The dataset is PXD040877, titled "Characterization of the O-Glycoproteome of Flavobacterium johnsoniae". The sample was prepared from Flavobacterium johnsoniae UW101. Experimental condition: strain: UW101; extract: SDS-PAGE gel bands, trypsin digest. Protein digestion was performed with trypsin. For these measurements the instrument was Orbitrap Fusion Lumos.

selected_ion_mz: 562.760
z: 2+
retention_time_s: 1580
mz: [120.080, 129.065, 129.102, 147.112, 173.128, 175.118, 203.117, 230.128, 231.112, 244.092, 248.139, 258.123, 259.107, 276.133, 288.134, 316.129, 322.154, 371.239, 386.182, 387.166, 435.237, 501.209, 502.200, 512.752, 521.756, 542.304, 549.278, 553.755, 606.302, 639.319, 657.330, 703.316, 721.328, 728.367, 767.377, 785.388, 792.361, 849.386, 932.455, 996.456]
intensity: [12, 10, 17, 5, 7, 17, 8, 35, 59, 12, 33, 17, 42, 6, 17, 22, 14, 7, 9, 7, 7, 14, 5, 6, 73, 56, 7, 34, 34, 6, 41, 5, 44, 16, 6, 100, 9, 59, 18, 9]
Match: QFGADGNLM[+15.9949]R
Confidence in the match: secure
Modifications: oxidation on M9
Calculated mass: 1123.5080 Da
Explained intensity: 73%
From protein: Outer membrane chaperone Skp (OmpH) (Fjoh_1689, A5FJA2)
Taxon: Flavobacterium johnsoniae
Residues the ladder does not order: none
Marked peaks:
y1	175.118
y2	322.154
y3	435.237
y4	549.278
y5	606.302
y6	721.328
y7	792.361
y8	849.386
y9	996.456
b2	276.133
y3-CH4SO	371.239
y5-CH4SO	542.304
y6-CH4SO	657.330
y6-H2O	703.316
y7-CH4SO	728.367
y8-CH4SO	785.388
y9-CH4SO	932.455
b2-H2O	258.123
b2-NH3	259.107
b3-NH3	316.129
b4-H2O	386.182
b4-NH3	387.166
b5-H2O	501.209
a2	248.139
prec-H2O 2+	553.755
GA internal	129.065
GAD internal	244.092
imm. F	120.080